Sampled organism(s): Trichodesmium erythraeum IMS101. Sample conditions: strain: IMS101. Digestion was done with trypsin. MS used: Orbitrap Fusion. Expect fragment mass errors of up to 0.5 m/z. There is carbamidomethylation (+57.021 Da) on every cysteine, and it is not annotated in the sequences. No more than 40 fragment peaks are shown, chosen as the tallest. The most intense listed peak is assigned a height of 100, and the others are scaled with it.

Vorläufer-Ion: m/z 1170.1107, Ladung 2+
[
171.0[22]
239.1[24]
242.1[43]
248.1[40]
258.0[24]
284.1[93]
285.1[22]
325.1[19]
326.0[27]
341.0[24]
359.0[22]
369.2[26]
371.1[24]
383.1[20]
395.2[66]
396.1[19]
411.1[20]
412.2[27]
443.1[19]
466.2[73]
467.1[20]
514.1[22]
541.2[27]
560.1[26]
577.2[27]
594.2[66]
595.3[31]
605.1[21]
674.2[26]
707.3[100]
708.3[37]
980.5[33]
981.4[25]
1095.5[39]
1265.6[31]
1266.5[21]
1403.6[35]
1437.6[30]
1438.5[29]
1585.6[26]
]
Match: IGLIQETFGDGLDSSVLQAFTK, probability 99%
PTMs: none; Theoretical neutral mass: 2338.2056 Da; Mass error: +0.5 ppm; Intensity explained: 64%; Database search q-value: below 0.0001; Protein's organism: Trichodesmium erythraeum; Neutral mass: 2338.207 Da; Stretches of unproven order: I1-G2, I4-F8, G9-D10, S14-V16, T21-K22
What each peak is:
- y2, 248.1
- y3, 395.2
- y4, 466.2
- y5, 594.2
- y6, 707.3
- y9, 980.5
- y10, 1095.5
- y11^2, 605.1
- y12, 1265.6
- y14, 1437.6
- b2, 171.0
- b3, 284.1
- y5-NH3, 577.2
- a4, 369.2
- y3 isotope, 396.1
- y4 isotope, 467.1
- y5 isotope, 595.3
- y6 isotope, 708.3
- y9 isotope, 981.4
- y12 isotope, 1266.5
- y14 isotope, 1438.5